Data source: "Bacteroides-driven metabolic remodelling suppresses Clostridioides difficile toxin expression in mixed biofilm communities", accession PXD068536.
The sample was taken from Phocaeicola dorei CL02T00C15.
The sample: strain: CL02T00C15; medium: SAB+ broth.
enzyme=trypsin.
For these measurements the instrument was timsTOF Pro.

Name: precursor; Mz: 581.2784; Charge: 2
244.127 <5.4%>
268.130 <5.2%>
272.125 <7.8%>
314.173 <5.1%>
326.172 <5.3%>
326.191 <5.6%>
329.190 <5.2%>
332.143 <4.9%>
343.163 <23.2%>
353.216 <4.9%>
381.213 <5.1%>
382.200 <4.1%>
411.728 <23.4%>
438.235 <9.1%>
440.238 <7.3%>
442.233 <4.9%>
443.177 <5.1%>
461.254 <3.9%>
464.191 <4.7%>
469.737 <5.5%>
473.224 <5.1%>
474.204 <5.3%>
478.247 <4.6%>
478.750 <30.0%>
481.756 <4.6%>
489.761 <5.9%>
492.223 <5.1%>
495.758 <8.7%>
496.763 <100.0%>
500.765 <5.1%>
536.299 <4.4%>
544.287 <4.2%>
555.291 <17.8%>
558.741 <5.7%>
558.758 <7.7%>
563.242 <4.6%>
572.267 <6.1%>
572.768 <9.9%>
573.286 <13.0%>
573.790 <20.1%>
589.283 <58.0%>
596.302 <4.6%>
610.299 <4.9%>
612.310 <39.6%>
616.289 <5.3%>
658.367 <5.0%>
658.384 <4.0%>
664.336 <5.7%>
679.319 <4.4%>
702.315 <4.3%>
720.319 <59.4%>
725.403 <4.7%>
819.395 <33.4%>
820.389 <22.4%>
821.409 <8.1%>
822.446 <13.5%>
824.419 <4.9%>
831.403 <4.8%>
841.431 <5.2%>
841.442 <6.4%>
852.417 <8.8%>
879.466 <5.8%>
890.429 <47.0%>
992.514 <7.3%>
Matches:
* DGVAVMPDTEK (secure, 99%)
Mods: none
Monoisotopic mass: 1160.5383 Da
Error: +3.4 ppm
Bonds covered: 5 of 10
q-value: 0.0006
Measured neutral mass: 1160.542 Da
Order taken from the database: D1-V3, D8-K11
Ion assignments:
244.127 <5.4%> <a3>
268.130 <5.2%> <?>
272.125 <7.8%> <b3>
314.173 <5.1%> <?>
326.172 <5.3%> <?>
326.191 <5.6%> <?>
329.190 <5.2%> <?>
332.143 <4.9%> <?>
343.163 <23.2%> <b4>
353.216 <4.9%> <?>
381.213 <5.1%> <?>
382.200 <4.1%> <?>
411.728 <23.4%> <?>
438.235 <9.1%> <?>
440.238 <7.3%> <?>
442.233 <4.9%> <b5>
443.177 <5.1%> <internal PDTE>
461.254 <3.9%> <?>
464.191 <4.7%> <?>
469.737 <5.5%> <?>
473.224 <5.1%> <?>
474.204 <5.3%> <?>
478.247 <4.6%> <?>
478.750 <30.0%> <?>
481.756 <4.6%> <?>
489.761 <5.9%> <?>
492.223 <5.1%> <y4>
495.758 <8.7%> <?>
496.763 <100.0%> <?>
500.765 <5.1%> <?>
536.299 <4.4%> <?>
544.287 <4.2%> <?>
555.291 <17.8%> <?>
558.741 <5.7%> <?>
558.758 <7.7%> <?>
563.242 <4.6%> <?>
572.267 <6.1%> <prec-H2O(2+)>
572.768 <9.9%> <prec-NH3(2+)>
573.286 <13.0%> <?>
573.790 <20.1%> <?>
589.283 <58.0%> <y5>
596.302 <4.6%> <?>
610.299 <4.9%> <?>
612.310 <39.6%> <?>
616.289 <5.3%> <?>
658.367 <5.0%> <?>
658.384 <4.0%> <?>
664.336 <5.7%> <?>
679.319 <4.4%> <?>
702.315 <4.3%> <y6-H2O>
720.319 <59.4%> <y6>
725.403 <4.7%> <?>
819.395 <33.4%> <y7>
820.389 <22.4%> <?>
821.409 <8.1%> <?>
822.446 <13.5%> <?>
824.419 <4.9%> <?>
831.403 <4.8%> <?>
841.431 <5.2%> <?>
841.442 <6.4%> <?>
852.417 <8.8%> <?>
879.466 <5.8%> <?>
890.429 <47.0%> <y8>
992.514 <7.3%> <?>